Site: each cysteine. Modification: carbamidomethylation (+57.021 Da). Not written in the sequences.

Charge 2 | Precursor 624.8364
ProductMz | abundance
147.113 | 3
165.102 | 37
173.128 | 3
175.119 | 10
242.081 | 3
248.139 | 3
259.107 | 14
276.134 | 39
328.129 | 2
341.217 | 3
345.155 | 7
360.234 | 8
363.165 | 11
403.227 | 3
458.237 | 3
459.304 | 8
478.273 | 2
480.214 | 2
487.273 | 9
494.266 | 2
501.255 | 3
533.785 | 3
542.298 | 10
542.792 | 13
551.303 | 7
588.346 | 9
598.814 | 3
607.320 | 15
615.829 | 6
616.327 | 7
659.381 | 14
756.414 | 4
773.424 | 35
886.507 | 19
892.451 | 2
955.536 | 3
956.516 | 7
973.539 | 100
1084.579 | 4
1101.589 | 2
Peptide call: FQSLNAEVGKR
ID confidence: high
Error: -3.2 ppm
Share of listed intensity explained: 80%
Backbone bonds with an ion: 9 of 10
From protein: Leukocyte elastase inhibitor (Serpinb1, G3GWX6)
Location: 70-80
Protein's organism: Cricetulus griseus
Precursor neutral mass: 1247.658 Da
Annotation:
m/z 175.119: y1+
m/z 248.139: a2+
m/z 259.107: b2-NH3+
m/z 276.134: b2+
m/z 345.155: b3-H2O+
m/z 360.234: y3+
m/z 363.165: b3+
m/z 458.237: b4-H2O+
m/z 459.304: y4+
m/z 478.273: y9-H2O++
m/z 487.273: y9++
m/z 542.298: y10-H2O++
m/z 542.792: y10-NH3++
m/z 551.303: y10++
m/z 588.346: y5+
m/z 615.829: prec-H2O++
m/z 616.327: prec-NH3++
m/z 659.381: y6+
m/z 773.424: y7+
m/z 886.507: y8+
m/z 955.536: y9-H2O+
m/z 956.516: y9-NH3+
m/z 973.539: y9+
m/z 1084.579: y10-NH3+
m/z 1101.589: y10+

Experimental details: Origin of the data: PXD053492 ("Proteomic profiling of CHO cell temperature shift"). Organism: Cricetulus griseus. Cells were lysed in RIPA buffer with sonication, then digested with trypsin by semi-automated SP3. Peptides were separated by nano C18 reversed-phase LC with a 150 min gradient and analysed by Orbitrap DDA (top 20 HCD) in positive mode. Conditions of this sample: strain: CHO-K1 (monoclonal antibody producing); material: cells; medium: SFM-II; treatment: 37 °C (no shift). Protease for the digest: trypsin. Instrument used: Orbitrap Eclipse. Fragmentation used: HCD.